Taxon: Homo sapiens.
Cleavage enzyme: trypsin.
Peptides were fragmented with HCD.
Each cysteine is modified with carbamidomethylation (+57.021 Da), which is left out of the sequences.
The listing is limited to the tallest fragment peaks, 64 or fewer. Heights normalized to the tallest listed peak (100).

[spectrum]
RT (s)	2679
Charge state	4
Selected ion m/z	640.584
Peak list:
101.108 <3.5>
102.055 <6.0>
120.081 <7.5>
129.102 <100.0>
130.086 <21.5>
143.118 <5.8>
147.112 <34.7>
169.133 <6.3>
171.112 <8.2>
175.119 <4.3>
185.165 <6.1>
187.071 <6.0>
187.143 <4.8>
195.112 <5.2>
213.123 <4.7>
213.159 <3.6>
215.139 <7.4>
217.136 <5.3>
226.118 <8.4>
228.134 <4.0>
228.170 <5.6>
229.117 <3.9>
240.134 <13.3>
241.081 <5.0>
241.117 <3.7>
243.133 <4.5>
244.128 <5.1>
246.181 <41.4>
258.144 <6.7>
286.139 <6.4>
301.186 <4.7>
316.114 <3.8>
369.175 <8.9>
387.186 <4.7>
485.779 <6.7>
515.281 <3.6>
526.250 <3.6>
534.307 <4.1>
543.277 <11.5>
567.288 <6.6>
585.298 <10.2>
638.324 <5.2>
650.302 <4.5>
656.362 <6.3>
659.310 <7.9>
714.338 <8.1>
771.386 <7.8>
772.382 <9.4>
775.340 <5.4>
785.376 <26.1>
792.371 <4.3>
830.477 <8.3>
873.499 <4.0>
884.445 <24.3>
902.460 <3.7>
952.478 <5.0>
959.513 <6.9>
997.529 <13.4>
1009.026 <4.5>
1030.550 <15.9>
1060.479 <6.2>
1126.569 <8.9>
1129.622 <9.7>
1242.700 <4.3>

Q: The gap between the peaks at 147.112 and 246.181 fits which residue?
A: The gap comes to 99.069. The residue that fits is valine (V), residue mass 99.068.

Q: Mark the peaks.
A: y1 +K (147.11); y2 +V (246.18); y7 (830.48); y8 +E (959.51); y9 +A (1030.55); y10 +V (1129.62); y11 +I (1242.70); y17++ (952.48); y18++ +I (1009.03); b2 +KE (258.14); b3 +E (387.19); b5 +GV (543.28); b6 +I (656.36); b7 +D (771.39); b10 +SSD (1060.48); b12++ +KE (659.31); y1-H2O (129.10); y1-NH3 (130.09); y2-H2O (228.17); b2-H2O (240.13); b2-NH3 (241.12); b3-H2O (369.18); b5-NH3 (526.25); b12-H2O++ (650.30); a1 (101.11); a5 (515.28); internal-EGV (286.14); internal-EEG (316.11); immonium E (102.06)

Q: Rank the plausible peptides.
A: {"KEEGVIDSSDKEIVAEAERLDVK": "99%"}

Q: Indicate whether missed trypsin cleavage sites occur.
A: 3, after K1, K11 and R19.

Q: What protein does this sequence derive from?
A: Eukaryotic translation initiation factor 5 (EIF5, P55010), residues 251 to 273.

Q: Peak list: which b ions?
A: b2, b3, b5, b6, b7, b10 and b12.